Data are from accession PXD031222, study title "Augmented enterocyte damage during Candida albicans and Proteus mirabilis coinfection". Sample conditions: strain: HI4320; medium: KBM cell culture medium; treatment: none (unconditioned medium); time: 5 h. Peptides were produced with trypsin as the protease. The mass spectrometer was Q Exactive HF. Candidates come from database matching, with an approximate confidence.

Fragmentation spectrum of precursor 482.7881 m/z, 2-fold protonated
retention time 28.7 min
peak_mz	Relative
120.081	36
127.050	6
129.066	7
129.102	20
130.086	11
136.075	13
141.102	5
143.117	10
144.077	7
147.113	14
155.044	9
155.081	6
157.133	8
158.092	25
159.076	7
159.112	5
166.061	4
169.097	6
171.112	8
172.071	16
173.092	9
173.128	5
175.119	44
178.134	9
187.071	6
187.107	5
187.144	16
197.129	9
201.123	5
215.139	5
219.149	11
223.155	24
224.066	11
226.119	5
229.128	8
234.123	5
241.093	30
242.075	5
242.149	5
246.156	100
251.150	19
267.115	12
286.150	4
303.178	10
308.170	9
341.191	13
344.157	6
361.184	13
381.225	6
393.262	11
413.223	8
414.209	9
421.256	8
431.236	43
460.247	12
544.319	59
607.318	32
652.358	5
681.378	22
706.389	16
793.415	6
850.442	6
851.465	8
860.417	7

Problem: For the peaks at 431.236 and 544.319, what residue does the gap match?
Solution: It works out to 113.083, which fits leucine or isoleucine (L/I) (residue mass 113.084).

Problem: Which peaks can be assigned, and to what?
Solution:
175.119	y1 +R
303.178	y3 +AG
431.236	y4 +Q
544.319	y5 +I
681.378	y6 +H
341.191	y6^2
171.112	b2 +LG
421.256	b4 +LH
158.092	y1-NH3
286.150	y3-NH3
413.223	y4-H2O
414.209	y4-NH3
143.117	a2
393.262	a4
308.170	int GLH

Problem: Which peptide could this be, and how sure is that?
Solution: LGLHIQAGR (99%)
Likely co-fragmented peptide: NGSVFVDAR/2 at m/z 482.75, with b2 172.071, y2 246.156, y3 361.184, y4 460.247, y5 607.318, y6 706.389, y7 793.415, y8 850.442